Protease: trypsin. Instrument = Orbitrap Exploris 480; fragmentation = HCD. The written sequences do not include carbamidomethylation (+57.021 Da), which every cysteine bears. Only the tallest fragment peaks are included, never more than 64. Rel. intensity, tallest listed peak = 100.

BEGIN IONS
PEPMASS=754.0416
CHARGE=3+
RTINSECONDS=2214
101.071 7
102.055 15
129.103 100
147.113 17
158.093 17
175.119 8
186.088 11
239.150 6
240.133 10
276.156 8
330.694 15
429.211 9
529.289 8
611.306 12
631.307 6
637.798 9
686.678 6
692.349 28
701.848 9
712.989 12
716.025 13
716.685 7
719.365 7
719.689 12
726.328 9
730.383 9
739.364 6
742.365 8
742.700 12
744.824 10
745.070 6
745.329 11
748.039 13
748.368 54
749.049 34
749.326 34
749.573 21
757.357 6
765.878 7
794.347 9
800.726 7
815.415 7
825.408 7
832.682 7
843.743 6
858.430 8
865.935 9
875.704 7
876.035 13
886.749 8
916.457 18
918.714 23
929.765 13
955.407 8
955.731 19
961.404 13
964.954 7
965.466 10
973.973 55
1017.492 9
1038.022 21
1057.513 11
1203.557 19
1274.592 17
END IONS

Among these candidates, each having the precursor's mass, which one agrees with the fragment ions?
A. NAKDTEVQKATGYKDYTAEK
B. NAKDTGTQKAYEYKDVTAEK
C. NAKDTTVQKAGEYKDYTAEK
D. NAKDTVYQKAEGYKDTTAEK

Which one? C, NAKDTTVQKAGEYKDYTAEK. How many b and y ions match? 13 for A, 9 for B, 22 for C and 9 for D.

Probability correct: 99%
Assigned peaks: y1 +K 147.113; y2 +E 276.156; y5 +YTA 611.306; y6 +D 726.328; y8 +YK 1017.492; y10 +GE 1203.557; y11 +A 1274.592; y11^2 637.798; y12^2 +K 701.848; y13^2 +Q 765.878; y14^2 +V 815.415; y15^2 +T 865.935; y16^2 +T 916.457; y17^2 +D 973.973; y18^2 +K 1038.022; y18^3 692.349; y19^3 +A 716.025; b2 +NA 186.088; b4 +KD 429.211; b6 +TT 631.307; b8 +VQ 858.430; b10^2 +KA 529.289; b15^2 825.408; b19^2 1057.513; y1-H2O 129.103; y13-NH3^2 757.357; y17-NH3^2 965.466; a2 158.093; p-H2O^3 748.039; p-NH3^3 748.368; imm Q 101.071; imm E 102.055